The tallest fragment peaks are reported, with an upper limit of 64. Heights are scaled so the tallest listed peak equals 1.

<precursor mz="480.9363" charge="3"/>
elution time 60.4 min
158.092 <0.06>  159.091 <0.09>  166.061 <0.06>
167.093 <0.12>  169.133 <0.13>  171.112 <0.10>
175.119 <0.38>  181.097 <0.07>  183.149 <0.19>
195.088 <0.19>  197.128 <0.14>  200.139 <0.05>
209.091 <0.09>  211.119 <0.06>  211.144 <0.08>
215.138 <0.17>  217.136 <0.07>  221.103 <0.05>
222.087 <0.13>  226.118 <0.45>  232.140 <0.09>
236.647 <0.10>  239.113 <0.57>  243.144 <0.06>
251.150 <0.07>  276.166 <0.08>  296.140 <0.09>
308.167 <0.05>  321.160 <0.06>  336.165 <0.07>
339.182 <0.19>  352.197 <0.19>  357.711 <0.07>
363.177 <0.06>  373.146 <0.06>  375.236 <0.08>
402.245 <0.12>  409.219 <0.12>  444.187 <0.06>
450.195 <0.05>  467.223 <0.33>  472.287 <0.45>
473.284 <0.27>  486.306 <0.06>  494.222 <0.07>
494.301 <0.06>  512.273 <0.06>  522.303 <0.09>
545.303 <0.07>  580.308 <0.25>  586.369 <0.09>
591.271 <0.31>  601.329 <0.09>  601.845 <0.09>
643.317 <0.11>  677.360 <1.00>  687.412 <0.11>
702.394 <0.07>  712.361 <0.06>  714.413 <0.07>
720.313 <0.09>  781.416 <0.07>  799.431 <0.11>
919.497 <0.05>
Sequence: THLGLNKPIYER
Confidence in the match: confident, 99%
Molecular formula: C65H105N19O18
Mass error: -1.0 ppm
Explained intensity: 40%
Protein: S-adenosylmethionine synthase (metK, Q5LLL2)
Position in protein: 350-361
Species: Ruegeria pomeroyi
Observed mass: 1439.787 Da
Marked peaks:
158.092 <0.06>(y_1-NH3)  159.091 <0.09>(n/a)  166.061 <0.06>(n/a)
167.093 <0.12>(n/a)  169.133 <0.13>(n/a)  171.112 <0.10>(n/a)
175.119 <0.38>(y_1)  181.097 <0.07>(n/a)  183.149 <0.19>(n/a)
195.088 <0.19>(n/a)  197.128 <0.14>(n/a)  200.139 <0.05>(n/a)
209.091 <0.09>(n/a)  211.119 <0.06>(a_2)  211.144 <0.08>(n/a)
215.138 <0.17>(n/a)  217.136 <0.07>(n/a)  221.103 <0.05>(b_2-H2O)
222.087 <0.13>(n/a)  226.118 <0.45>(n/a)  232.140 <0.09>(n/a)
236.647 <0.10>(n/a)  239.113 <0.57>(b_2)  243.144 <0.06>(n/a)
251.150 <0.07>(n/a)  276.166 <0.08>(n/a)  296.140 <0.09>(n/a)
308.167 <0.05>(n/a)  321.160 <0.06>(n/a)  336.165 <0.07>(n/a)
339.182 <0.19>(y_5++)  352.197 <0.19>(b_3)  357.711 <0.07>(n/a)
363.177 <0.06>(n/a)  373.146 <0.06>(n/a)  375.236 <0.08>(n/a)
402.245 <0.12>(n/a)  409.219 <0.12>(b_4)  444.187 <0.06>(n/a)
450.195 <0.05>(y_3-NH3)  467.223 <0.33>(y_3)  472.287 <0.45>(n/a)
473.284 <0.27>(n/a)  486.306 <0.06>(n/a)  494.222 <0.07>(n/a)
494.301 <0.06>(n/a)  512.273 <0.06>(n/a)  522.303 <0.09>(b_5)
545.303 <0.07>(y_9++)  580.308 <0.25>(y_4)  586.369 <0.09>(n/a)
591.271 <0.31>(n/a)  601.329 <0.09>(n/a)  601.845 <0.09>(y_10++)
643.317 <0.11>(n/a)  677.360 <1.00>(y_5)  687.412 <0.11>(n/a)
702.394 <0.07>(n/a)  712.361 <0.06>(n/a)  714.413 <0.07>(n/a)
720.313 <0.09>(n/a)  781.416 <0.07>(n/a)  799.431 <0.11>(n/a)
919.497 <0.05>(y_7)
Another precursor seems to contribute: EIEPMMGR, charge 2, m/z 481.72; its peaks: y_2 232.140, y_3 363.177, y_4 494.222, y_5 591.271, y_6 720.313

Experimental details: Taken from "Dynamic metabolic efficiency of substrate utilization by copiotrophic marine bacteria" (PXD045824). The study covers Alteromonas macleodii and Ruegeria pomeroyi DSS-3. Sample details: strain: DSS-3; material: cells; medium: acetate. The protease used was trypsin. The data come from Orbitrap Fusion.